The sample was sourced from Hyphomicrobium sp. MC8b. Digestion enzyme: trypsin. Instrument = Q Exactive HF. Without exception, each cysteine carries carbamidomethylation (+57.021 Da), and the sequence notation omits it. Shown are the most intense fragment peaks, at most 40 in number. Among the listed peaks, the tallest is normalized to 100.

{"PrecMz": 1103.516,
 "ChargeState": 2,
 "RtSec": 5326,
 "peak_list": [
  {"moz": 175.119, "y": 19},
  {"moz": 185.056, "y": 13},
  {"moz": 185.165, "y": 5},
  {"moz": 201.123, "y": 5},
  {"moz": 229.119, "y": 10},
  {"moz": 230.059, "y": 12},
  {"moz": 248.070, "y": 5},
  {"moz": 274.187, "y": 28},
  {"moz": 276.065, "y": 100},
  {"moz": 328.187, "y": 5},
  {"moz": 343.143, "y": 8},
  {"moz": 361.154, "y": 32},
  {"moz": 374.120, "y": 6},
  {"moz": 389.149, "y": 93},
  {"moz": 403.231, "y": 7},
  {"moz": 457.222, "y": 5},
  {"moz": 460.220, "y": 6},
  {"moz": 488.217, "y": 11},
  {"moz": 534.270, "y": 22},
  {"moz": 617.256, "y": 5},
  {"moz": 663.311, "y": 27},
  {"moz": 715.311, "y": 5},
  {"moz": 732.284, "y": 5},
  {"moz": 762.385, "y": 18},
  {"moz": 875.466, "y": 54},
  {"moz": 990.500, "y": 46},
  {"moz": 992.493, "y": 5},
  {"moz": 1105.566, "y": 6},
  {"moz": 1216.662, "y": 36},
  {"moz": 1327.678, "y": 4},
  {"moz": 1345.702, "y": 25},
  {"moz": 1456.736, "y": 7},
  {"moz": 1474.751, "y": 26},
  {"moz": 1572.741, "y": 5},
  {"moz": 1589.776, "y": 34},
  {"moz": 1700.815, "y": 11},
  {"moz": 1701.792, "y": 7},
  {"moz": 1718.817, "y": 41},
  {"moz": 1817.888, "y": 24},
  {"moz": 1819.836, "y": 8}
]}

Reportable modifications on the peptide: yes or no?
No reportable modification.

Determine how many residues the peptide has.
18 residues long.

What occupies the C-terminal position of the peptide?
R = arginine.

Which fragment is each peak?
175.119 → y1
274.187 → y2
403.231 → y3
534.270 → y4
663.311 → y5
762.385 → y6
875.466 → y7
990.500 → y8
1216.662 → y10
1345.702 → y11
1474.751 → y12
1589.776 → y13
1718.817 → y14
1817.888 → y15
276.065 → b2
389.149 → b3
488.217 → b4
617.256 → b5
732.284 → b6
1456.736 → y12-H2O
1572.741 → y13-NH3
1700.815 → y14-H2O
1701.792 → y14-NH3
248.070 → a2
361.154 → a3
460.220 → a4
201.123 → internal DI-CO
229.119 → internal DI
328.187 → internal DIV
374.120 → internal EDE

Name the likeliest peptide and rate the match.
#1 CDIVEDEELLDLVEMEVR | firm

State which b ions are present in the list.
b2, b3, b4, b5 and b6.